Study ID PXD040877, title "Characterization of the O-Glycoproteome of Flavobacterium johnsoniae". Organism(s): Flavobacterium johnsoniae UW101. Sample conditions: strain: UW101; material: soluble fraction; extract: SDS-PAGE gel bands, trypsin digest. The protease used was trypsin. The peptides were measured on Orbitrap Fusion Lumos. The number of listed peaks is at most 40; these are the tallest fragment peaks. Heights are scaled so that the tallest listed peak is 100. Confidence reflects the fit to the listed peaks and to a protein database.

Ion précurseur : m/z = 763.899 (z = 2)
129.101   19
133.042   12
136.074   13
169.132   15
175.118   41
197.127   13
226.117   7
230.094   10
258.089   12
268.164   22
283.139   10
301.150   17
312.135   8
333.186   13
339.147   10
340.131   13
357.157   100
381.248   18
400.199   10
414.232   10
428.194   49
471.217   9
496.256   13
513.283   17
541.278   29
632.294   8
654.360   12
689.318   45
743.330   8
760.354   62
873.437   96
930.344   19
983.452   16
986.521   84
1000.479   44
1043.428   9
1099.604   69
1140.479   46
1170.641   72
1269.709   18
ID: C(cam)PVALIIAGSGPTDR (confidence 0.99)
Chemical formula: C65H111N19O21S | Monoisotopic mass: 1525.7923 Da | Share of listed intensity explained: 77% | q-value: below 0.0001 | Protein match: Peptidase family S33 (Fjoh_1717, A5FJ69) | Position in protein: 53-67 | Observed mass: 1525.783 Da | Order not fixed by the main ion series: C1-P2, S10-D14
Explained peaks:
133.042: a1
169.132: int. PV-CO
175.118: y1
197.127: int. PV
230.094: a2
258.089: b2
268.164: int. PVA
339.147: b3-H2O
357.157: b3
381.248: int. PVAL
400.199: a4
428.194: b4
471.217: y4-NH3
513.283: a5
541.278: b5
632.294: y6
654.360: b6
689.318: y7
743.330: y8-NH3
760.354: y8
873.437: y9
986.521: y10
1099.604: y11
1170.641: y12
1269.709: y13